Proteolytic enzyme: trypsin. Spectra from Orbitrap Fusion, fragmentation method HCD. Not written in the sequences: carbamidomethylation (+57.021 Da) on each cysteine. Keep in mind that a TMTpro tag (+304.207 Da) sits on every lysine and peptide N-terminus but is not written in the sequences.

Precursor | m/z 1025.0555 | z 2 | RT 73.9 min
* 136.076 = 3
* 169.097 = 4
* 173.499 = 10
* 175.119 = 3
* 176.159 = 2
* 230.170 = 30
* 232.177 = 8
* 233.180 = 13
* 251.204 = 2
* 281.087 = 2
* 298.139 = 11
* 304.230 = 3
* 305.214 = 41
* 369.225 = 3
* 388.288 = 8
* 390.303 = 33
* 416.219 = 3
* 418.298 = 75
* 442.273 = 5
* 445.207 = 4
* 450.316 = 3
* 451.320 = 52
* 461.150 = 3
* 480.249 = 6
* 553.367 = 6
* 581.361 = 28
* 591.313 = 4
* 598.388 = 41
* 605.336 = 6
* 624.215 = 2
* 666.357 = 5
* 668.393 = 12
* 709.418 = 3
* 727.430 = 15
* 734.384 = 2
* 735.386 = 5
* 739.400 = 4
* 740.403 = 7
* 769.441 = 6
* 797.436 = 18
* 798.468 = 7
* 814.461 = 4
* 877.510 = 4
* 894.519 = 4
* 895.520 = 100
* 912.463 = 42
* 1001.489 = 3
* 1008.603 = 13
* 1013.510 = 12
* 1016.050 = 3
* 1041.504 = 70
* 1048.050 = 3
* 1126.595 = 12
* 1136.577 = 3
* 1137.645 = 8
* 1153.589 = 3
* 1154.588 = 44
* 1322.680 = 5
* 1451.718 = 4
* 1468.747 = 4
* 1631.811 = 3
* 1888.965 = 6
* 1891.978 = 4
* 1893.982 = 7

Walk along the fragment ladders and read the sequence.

The 2+ precursor ion, m/z 1025.0555, has neutral mass 2048.096 Da.

y series from the C-terminal end, starting value H2O + H+ (19.018):
y1 451.320: +432.302 = K(+304.21)
y2 598.388: +147.068 = F
y3 727.430: +129.042 = E
y4 798.468: +71.038 = A
y5 895.520: +97.052 = P
y6 1008.603: +113.083 = L/I
y7 1137.645: +129.042 = E
y(n) 1468.747: +331.102 = an open gap
y(n) 1631.811: +163.064 = Y
The gap from the last y ion to the whole peptide (MH+) is 417.29, which corresponds to L/I with the terminal +304.21

b series, read from the N-terminus, starting from a proton (1.007):
b1 418.298: +417.291 = L/I with the terminal +304.21
b2 581.361: +163.063 = Y
b3 668.393: +87.032 = S
b4 797.436: +129.043 = E
b5 912.463: +115.027 = D
b6 1041.504: +129.041 = E
b7 1154.588: +113.084 = L/I
b9 1322.680: +168.092 = a gap that may be A + P (this step gives no order)
b10 1451.718: +129.038 = E
Last b ion to whole peptide (MH+, less water): 579.38 = a gap that may be F + K(+304.21) (this step gives no order)

The match is the peptide LYSEDELPAEFK. Its calculated mass is 2048.096 Da. The steps do not tell L from I, so the letters chosen there are not shown by the ladders.

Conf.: secure
Ion assignments: [(136.076, "immonium Y"), (169.097, "int. PA"), (298.139, "int. PAE"), (305.214, "whole tag"), (390.303, "a1"), (418.298, "b1"), (445.207, "int. PAEF"), (451.320, "y1"), (461.150, "int. SEDE"), (553.367, "a2"), (581.361, "b2"), (598.388, "y2"), (668.393, "b3"), (709.418, "y3-18"), (727.430, "y3"), (769.441, "a4"), (797.436, "b4"), (798.468, "y4"), (877.510, "y5-18"), (895.520, "y5"), (912.463, "b5"), (1008.603, "y6"), (1013.510, "a6"), (1016.050, "p-18(2+)"), (1041.504, "b6"), (1126.595, "a7"), (1136.577, "b7-18"), (1137.645, "y7"), (1154.588, "b7"), (1322.680, "b9"), (1451.718, "b10"), (1468.747, "y10"), (1631.811, "y11")]